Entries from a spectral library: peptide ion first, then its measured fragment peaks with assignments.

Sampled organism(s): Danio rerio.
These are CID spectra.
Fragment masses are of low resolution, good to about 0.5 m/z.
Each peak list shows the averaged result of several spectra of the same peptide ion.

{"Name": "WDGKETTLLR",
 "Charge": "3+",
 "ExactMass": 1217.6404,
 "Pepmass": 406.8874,
 "mzs": [132.0, 159.0, 170.0, 174.8, 201.0, 285.0, 288.2, 302.0, 327.4, 328.2, 328.6, 337.2, 350.6, 359.2, 366.2, 371.2, 377.2, 380.6, 381.6, 382.2, 383.2, 383.8, 387.2, 389.2, 389.6, 391.2, 392.2, 392.6, 393.2, 394.8, 395.2, 395.6, 396.0, 400.2, 401.2, 416.2, 427.2, 430.4, 442.2, 450.8, 457.6, 459.2, 459.8, 468.2, 487.2, 498.8, 502.4, 507.8, 508.2, 516.8, 517.2, 526.8, 527.4, 534.2, 537.0, 544.2, 576.4, 603.4, 682.4, 732.4, 783.2, 801.4],
 "intensities": [1.2, 1.3, 1.3, 1.1, 3.2, 3.4, 4.4, 1.5, 1.1, 1.8, 1.3, 1.0, 1.3, 1.1, 1.0, 1.0, 1.3, 2.8, 1.0, 1.0, 1.6, 1.6, 1.9, 12.4, 5.6, 1.0, 3.9, 3.9, 1.5, 5.1, 15.8, 8.4, 2.8, 2.0, 100.0, 1.1, 2.0, 1.2, 1.0, 1.0, 1.7, 6.9, 5.4, 2.4, 1.1, 1.2, 2.3, 1.4, 1.3, 11.5, 7.8, 1.6, 1.2, 1.6, 1.5, 1.2, 2.1, 1.4, 1.0, 1.3, 1.6, 1.0],
 "annotation": ["", "", "", "", "", "", "y2", "", "", "", "", "", "", "", "", "", "", "", "", "", "", "", "", "", "", "", "", "", "", "", "", "", "", "", "", "", "", "", "", "", "", "", "", "", "", "", "y4", "", "", "y9 2+", "", "", "", "", "", "", "", "", "", "", "", ""]}
Probability correct: 99%

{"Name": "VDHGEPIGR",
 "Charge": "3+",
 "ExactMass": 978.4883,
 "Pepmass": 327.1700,
 "mzs": [183.0, 211.2, 221.6, 223.0, 232.0, 233.0, 234.0, 246.6, 247.0, 253.0, 255.6, 256.0, 269.0, 269.6, 270.0, 295.2, 295.6, 304.2, 304.6, 308.0, 309.0, 309.8, 311.0, 315.2, 317.2, 318.2, 318.6, 319.2, 319.6, 320.2, 321.2, 322.8, 324.2, 325.0, 329.2, 344.6, 345.2, 351.2, 351.8, 352.2, 352.8, 360.8, 361.2, 362.2, 374.6, 375.2, 383.2, 412.4, 423.2, 431.2, 431.8, 432.2, 439.2, 440.2, 440.8, 441.2, 442.2, 443.2, 538.2, 539.2, 540.2, 606.2, 635.4, 649.4],
 "intensities": [6.7, 3.8, 100.0, 6.6, 69.4, 10.7, 3.8, 6.2, 5.9, 5.4, 19.1, 6.2, 6.1, 30.0, 6.6, 6.5, 4.3, 3.9, 4.6, 4.7, 3.8, 4.4, 5.1, 7.5, 4.2, 23.6, 9.9, 4.3, 5.3, 4.2, 56.9, 5.2, 4.8, 5.2, 7.8, 5.0, 24.8, 10.5, 17.2, 11.6, 3.9, 33.3, 23.2, 5.4, 31.3, 10.9, 4.9, 3.8, 3.8, 4.0, 8.6, 10.4, 11.2, 4.9, 26.8, 9.5, 28.8, 8.2, 35.1, 8.6, 4.5, 6.0, 7.0, 5.1],
 "annotation": ["", "", "y4 2+", "", "y2", "", "", "", "", "", "", "", "", "b5 2+", "", "", "", "", "", "", "", "", "", "", "", "b6 2+", "", "", "", "", "precursor-H2O 3+", "", "", "", "", "", "y3", "", "", "b3", "", "", "", "", "b7 2+", "", "", "", "", "", "y8-H2O 2+", "", "", "", "y8 2+", "", "y4", "y4 13C", "b5", "b5 13C", "", "", "", ""]}
Probability correct: 99%

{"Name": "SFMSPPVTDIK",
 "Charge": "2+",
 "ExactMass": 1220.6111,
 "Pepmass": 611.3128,
 "mzs": [207.0, 235.0, 260.2, 321.2, 366.2, 385.2, 435.2, 453.2, 475.0, 476.4, 485.4, 489.8, 494.4, 494.8, 504.4, 510.2, 511.2, 522.8, 549.0, 558.8, 576.2, 591.0, 592.2, 592.6, 593.4, 593.8, 599.4, 600.0, 600.4, 600.8, 602.4, 603.0, 603.4, 603.8, 604.4, 604.8, 605.6, 613.8, 614.4, 628.4, 634.4, 640.4, 647.6, 657.2, 660.6, 673.6, 685.6, 707.8, 709.4, 731.2, 739.0, 746.4, 752.4, 769.4, 770.6, 771.4, 778.4, 814.6, 848.4, 856.6, 857.4, 962.4, 987.6, 988.4],
 "intensities": [27.1, 30.4, 14.8, 20.8, 16.2, 26.8, 21.6, 28.4, 12.6, 14.6, 17.5, 21.7, 52.1, 21.9, 19.3, 16.5, 13.8, 15.6, 31.5, 15.7, 13.9, 20.0, 12.8, 13.0, 14.9, 14.3, 18.3, 19.3, 17.4, 23.9, 96.8, 77.0, 49.9, 43.6, 29.8, 27.9, 27.2, 32.9, 17.9, 21.2, 16.7, 13.6, 16.6, 16.2, 13.0, 20.5, 15.3, 12.3, 12.1, 17.7, 16.0, 17.7, 13.1, 100.0, 61.9, 23.0, 19.0, 13.2, 14.2, 87.3, 36.5, 27.3, 72.7, 26.5],
 "annotation": ["a2", "b2", "y2", "", "b3", "y7 2+", "b4-H2O", "b4", "", "y4", "", "", "y9 2+", "", "", "", "", "", "", "", "", "", "", "", "", "", "", "", "", "", "precursor-H2O 2+", "", "", "", "", "", "", "", "", "", "", "", "", "", "", "", "", "", "", "", "", "b7", "y7-NH3", "y7", "y7 13C", "", "", "", "", "y8", "y8 13C", "b9", "y9", "y9 13C"]}
Probability correct: 99%

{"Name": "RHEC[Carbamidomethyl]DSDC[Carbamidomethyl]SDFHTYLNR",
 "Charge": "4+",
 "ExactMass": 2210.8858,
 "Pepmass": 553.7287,
 "mzs": [293.8, 349.4, 393.0, 402.0, 423.2, 450.4, 451.0, 451.4, 459.0, 459.6, 466.6, 467.0, 475.6, 476.2, 491.6, 492.2, 495.8, 499.2, 507.6, 526.8, 530.4, 530.8, 531.4, 532.2, 539.2, 540.4, 542.6, 544.0, 545.0, 546.2, 546.8, 547.2, 547.8, 548.2, 549.2, 565.2, 576.6, 577.0, 622.6, 623.0, 623.6, 630.6, 631.6, 632.0, 632.4, 633.0, 633.4, 643.8, 647.6, 648.0, 648.6, 654.6, 656.6, 657.2, 666.2, 698.2, 705.6, 714.0, 714.6, 757.6, 758.4, 815.0, 815.6, 887.0],
 "intensities": [14.4, 19.4, 10.8, 12.7, 13.3, 30.0, 20.0, 11.7, 10.9, 12.1, 43.7, 33.4, 63.0, 23.1, 17.7, 20.4, 13.6, 11.2, 10.5, 12.0, 16.6, 12.5, 13.1, 11.6, 13.0, 14.1, 11.1, 14.2, 28.4, 15.8, 18.7, 15.4, 14.4, 49.8, 100.0, 12.8, 17.2, 17.4, 22.4, 11.4, 11.0, 27.7, 77.8, 36.8, 25.1, 11.7, 21.1, 14.6, 13.0, 21.4, 11.2, 14.2, 24.1, 23.5, 24.0, 15.8, 12.0, 25.7, 11.5, 21.1, 12.0, 10.4, 11.9, 12.7],
 "annotation": ["", "", "", "", "b3", "", "", "", "", "", "", "", "", "", "", "", "", "", "", "", "", "b8 2+", "", "", "", "", "", "", "", "", "", "", "", "", "precursor-H2O 4+", "", "", "y9 2+", "", "", "", "", "b10 2+", "", "", "", "", "", "", "", "", "", "", "", "y5", "b5", "", "", "y11 2+", "", "", "", "y13 2+ or b13-H2O 2+", ""]}
Probability correct: 99%